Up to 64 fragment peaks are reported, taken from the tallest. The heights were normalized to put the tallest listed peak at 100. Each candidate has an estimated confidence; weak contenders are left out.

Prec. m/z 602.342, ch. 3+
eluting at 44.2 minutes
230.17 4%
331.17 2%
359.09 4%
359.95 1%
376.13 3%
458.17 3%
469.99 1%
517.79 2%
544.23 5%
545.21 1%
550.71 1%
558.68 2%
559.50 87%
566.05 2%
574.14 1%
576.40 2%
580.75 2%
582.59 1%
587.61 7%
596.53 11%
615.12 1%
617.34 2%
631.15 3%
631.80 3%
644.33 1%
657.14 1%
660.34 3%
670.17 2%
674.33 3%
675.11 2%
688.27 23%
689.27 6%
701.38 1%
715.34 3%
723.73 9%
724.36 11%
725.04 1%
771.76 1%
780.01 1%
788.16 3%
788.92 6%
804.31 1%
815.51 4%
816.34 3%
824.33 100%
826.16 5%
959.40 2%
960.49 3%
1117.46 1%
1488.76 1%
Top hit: unassigned

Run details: The sample was obtained from Homo sapiens. Sample details: material: nuclear lysate; extract: streptavidin enrichment of biotin-tagged chromatin proteins. Enzyme used for proteolysis: trypsin. Instrument used: LTQ Orbitrap. Fragmentation used: CID. Fragment m/z values are accurate only to about 0.5.